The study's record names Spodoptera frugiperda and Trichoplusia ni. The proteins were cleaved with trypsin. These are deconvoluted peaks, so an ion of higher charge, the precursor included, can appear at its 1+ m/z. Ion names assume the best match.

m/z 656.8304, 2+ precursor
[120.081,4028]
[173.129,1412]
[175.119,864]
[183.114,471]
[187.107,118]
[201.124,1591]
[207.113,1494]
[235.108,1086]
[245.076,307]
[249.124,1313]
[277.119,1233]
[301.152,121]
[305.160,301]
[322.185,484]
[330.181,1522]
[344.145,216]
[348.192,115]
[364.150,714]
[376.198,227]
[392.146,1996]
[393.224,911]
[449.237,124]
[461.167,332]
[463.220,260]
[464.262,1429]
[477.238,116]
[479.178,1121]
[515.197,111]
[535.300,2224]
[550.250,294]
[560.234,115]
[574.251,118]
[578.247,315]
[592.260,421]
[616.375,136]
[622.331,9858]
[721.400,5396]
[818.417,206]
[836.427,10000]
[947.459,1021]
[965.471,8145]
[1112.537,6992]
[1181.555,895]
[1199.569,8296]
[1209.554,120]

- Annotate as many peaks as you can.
  175.119 y1, 322.185 y2, 393.224 y3, 464.262 y4, 535.300 y5, 622.331 y6, 721.400 y7, 836.427 y8, 965.471 y9, 1112.537 y10, 1199.569 y11, 201.124 b2, 348.192 b3, 477.238 b4, 592.260 b5, 305.160 y2-NH3, 376.198 y3-NH3, 818.417 y8-H2O, 947.459 y9-H2O, 1181.555 y11-H2O, 183.114 b2-H2O, 330.181 b3-H2O, 574.251 b5-H2O, 173.129 a2, 449.237 a4, 187.107 internal-VS, 207.113 internal-SF-CO, 235.108 internal-SF, 245.076 internal-ED, 249.124 internal-FE-CO, 277.119 internal-FE, 301.152 internal-SAAA, 344.145 internal-EDV, 364.150 internal-SFE, 392.146 internal-FED, 479.178 internal-SFED, 120.081 imm F

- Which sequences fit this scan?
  {"ISFEDVSAAAFR": "high"}

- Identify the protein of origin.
  Serine racemase (LOC113504742, A0A7E5WQP5, Trichoplusia ni), residues 25 to 36 (shared; other genes: 4).

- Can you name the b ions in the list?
  b2, b3, b4 and b5.

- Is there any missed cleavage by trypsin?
  Missed cleavages: none.

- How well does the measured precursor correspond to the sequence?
  Error in ppm: +0.3 (calculated m/z 656.8302).